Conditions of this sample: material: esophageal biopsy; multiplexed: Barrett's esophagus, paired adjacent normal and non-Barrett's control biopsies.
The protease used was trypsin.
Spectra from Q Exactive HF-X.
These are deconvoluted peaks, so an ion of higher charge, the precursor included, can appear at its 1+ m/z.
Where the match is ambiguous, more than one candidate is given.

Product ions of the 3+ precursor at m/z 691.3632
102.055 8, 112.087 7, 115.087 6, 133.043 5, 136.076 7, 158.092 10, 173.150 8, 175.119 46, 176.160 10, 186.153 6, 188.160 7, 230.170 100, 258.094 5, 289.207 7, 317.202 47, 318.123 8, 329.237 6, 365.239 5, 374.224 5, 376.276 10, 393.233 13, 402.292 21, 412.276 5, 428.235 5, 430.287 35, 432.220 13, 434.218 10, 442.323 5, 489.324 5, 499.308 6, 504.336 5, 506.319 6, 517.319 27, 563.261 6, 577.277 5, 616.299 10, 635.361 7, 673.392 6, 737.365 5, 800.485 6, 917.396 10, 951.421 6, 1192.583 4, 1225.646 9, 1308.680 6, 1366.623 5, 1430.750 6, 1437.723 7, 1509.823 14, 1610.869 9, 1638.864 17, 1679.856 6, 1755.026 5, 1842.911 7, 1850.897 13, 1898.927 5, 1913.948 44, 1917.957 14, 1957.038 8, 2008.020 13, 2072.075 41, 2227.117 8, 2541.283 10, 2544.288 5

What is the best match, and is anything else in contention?
#1 [+229.1629]-YLEEK[+229.1629]GTTEEVC[+57.0215]R, 0.99

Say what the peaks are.
E immonium (102.055), R-NH3 immonium (112.087), C(cam) immonium (133.043), Y immonium (136.076), y1-NH3 (158.092), y1 (175.119), cleaved tag (230.170), y2-NH3 (318.123), a1 (365.239), b1 (393.233), y3 (434.218), b2 (506.319), y4 (563.261), b3 (635.361), y8 (951.421), y9 (1308.680), y10 (1437.723), b9 (1509.823), a10 (1610.869), b10 (1638.864), y12 (1679.856), prec (2072.075)

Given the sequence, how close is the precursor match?
Calc. m/z 691.3627, error +0.8 ppm.

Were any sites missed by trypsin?
1 found, after K5.

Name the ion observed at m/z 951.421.
The identity of the m/z 951.421 peak is y8: the last 8 residues (GTTEEVCR), charge 1+.

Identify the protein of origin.
Eukaryotic translation initiation factor 3 subunit C-like protein (EIF3CL, B5ME19), residues 490 to 502; the same sequence is also encoded elsewhere (other genes: 1).